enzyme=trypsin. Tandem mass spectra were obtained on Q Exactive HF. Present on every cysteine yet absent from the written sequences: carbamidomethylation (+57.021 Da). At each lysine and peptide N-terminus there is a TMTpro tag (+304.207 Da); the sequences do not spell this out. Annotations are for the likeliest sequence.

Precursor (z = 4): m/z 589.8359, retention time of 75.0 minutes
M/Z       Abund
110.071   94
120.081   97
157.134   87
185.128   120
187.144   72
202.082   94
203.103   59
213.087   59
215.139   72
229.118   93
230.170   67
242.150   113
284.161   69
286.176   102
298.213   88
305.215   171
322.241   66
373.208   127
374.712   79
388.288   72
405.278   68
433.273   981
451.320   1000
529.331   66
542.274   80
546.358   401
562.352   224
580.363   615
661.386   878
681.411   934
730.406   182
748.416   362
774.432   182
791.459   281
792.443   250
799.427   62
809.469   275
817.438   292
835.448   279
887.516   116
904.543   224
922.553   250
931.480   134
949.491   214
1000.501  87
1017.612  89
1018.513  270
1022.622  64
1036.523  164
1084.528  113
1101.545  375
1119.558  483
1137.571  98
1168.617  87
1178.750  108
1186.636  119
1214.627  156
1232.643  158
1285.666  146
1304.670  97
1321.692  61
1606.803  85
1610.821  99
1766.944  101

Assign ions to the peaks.
451.320 -> y1 +K, 580.363 -> y2 +E, 681.411 -> y3 +T, 809.469 -> y4 +Q, 922.553 -> y5 +L, 433.273 -> b1 +Q, 546.358 -> b2 +L, 661.386 -> b3 +D, 748.416 -> b4 +S, 835.448 -> b5 +S, 949.491 -> b6 +N, 1036.523 -> b7 +S, 1137.571 -> b8 +T, 1321.692 -> b10 +IA, 562.352 -> y2-H2O, 791.459 -> y4-H2O, 792.443 -> y4-NH3, 904.543 -> y5-H2O, 529.331 -> b2-NH3, 730.406 -> b4-H2O, 817.438 -> b5-H2O, 931.480 -> b6-H2O, 1018.513 -> b7-H2O, 1119.558 -> b8-H2O, 1232.643 -> b9-H2O, 1304.670 -> b10-NH3, 405.278 -> a1, 157.134 -> internal IA-CO, 185.128 -> internal IA, 187.144 -> internal TI-CO, 202.082 -> internal SN, 215.139 -> internal TI, 229.118 -> internal LD, 242.150 -> internal LQ, 286.176 -> internal TIA, 298.213 -> internal IAI, 373.208 -> internal STIA, 305.215 -> cleaved tag

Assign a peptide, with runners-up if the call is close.
QLDSSNSTIAILQTEK (high, 99%)

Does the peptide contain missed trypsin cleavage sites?
There are none.